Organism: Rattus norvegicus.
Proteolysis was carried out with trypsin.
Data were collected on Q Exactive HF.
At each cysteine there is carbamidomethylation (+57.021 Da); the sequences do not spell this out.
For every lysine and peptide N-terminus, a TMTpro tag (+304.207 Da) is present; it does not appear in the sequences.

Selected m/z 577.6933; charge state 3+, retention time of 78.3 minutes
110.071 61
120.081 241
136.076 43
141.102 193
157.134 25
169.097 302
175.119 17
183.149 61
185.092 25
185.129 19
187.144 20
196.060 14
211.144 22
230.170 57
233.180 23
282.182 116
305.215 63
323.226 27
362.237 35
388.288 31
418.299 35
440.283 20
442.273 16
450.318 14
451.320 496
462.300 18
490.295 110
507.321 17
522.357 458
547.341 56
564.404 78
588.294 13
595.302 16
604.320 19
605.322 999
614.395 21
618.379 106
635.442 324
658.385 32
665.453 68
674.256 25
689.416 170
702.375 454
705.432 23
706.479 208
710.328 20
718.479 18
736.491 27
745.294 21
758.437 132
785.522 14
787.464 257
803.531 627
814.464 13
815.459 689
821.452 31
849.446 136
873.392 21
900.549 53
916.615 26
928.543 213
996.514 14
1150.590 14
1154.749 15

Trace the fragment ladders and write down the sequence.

Precursor (3+) at m/z 577.6933: neutral mass 1730.058 Da.

y fragments, read from the C-terminus, starting with one water and one proton (19.018):
y1 451.320: +432.302 = K(+304.21)
y2 522.357: +71.037 = A
y3 635.442: +113.085 = L/I
y4 706.479: +71.037 = A
y5 803.531: +97.052 = P
y6 916.615: +113.084 = L/I
From the last y ion to the intact peptide (MH+): 814.45 = a gap, left open

From a start of one proton (1.007), the b ions read from the N-terminal end:
b1 362.237: +361.230 = G with the terminal +304.21
b2 490.295: +128.058 = Q
b3 605.322: +115.027 = D
b4 702.375: +97.053 = P
b5 815.459: +113.084 = L/I
b6 928.543: +113.084 = L/I

Record: peptide GQDPIIPALAK, matched; mass 1730.059 Da, calculated. Note that the steps do not separate L from I.

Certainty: almost certain, 99%
Peak assignments: int(PA-CO) = 141.102; int(AL-CO) = 157.134; int(PA) = 169.097; int(PI-CO) = 183.149; int(AL) = 185.129; int(PI) = 211.144; int(IPA) = 282.182; tag ion = 305.215; b(1) = 362.237; y(1) = 451.320; a(2) = 462.300; b(2) = 490.295; y(2) = 522.357; b(3)-NH3 = 588.294; b(3) = 605.322; y(3) = 635.442; b(4) = 702.375; y(4) = 706.479; a(5) = 787.464; y(5) = 803.531; b(5) = 815.459; a(6) = 900.549; y(6) = 916.615; b(6) = 928.543
Looks chimeric with: IEAACFATIK (3+), giving b(2) = 547.341; y(2) = 564.404; b(3) = 618.379; y(3) = 665.453; b(4) = 689.416; y(4) = 736.491; b(5) = 849.446; b(6) = 996.514